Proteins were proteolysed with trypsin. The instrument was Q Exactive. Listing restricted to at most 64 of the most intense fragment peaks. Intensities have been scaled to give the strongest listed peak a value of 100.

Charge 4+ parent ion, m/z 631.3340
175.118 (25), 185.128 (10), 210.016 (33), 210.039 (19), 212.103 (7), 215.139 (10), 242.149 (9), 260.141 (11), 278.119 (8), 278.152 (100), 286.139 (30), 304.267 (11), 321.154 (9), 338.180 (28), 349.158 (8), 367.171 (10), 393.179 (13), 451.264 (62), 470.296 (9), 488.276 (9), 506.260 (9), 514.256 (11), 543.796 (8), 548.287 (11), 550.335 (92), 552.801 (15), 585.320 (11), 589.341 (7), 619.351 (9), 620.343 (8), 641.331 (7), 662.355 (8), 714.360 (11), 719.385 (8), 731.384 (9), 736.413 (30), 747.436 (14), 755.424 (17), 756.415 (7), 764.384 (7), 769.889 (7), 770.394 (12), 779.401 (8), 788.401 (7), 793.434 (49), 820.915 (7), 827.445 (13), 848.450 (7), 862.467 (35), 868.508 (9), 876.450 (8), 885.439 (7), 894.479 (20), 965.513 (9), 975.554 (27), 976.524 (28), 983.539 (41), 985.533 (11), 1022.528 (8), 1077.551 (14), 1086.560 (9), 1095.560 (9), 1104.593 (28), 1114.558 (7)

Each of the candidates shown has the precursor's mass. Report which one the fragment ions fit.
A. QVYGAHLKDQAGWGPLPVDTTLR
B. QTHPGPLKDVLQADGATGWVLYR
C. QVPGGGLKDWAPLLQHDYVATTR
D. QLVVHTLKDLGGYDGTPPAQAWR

B
The matched b and y ions number 3 for A, 13 for B, 1 for C and 2 for D.

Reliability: 99%
Peak identities: y(1) (175.118), b(2)-H2O (212.103), y(2)-NH3 (321.154), y(2) (338.180), b(3)-H2O (349.158), b(3) (367.171), y(3) (451.264), y(4) (550.335), b(11)-NH3++ (585.320), b(7)-NH3 (714.360), y(20)+++ (719.385), b(7) (731.384), y(5) (736.413), b(15)-H2O++ (770.394), b(15)++ (779.401), y(6) (793.434), b(18)-NH3++ (885.439), y(7) (894.479), y(8) (965.513), y(9) (1022.528)
Probably co-isolated: GVELDKLLDMK, charge 2, m/z 630.85; its peaks: y(2) (278.152), b(3) (286.139), y(3) (393.179), y(4) (506.260), y(6) (747.436), b(7) (755.424), y(7) (862.467), b(8) (868.508), y(8) (975.554), b(9) (983.539), y(9) (1104.593)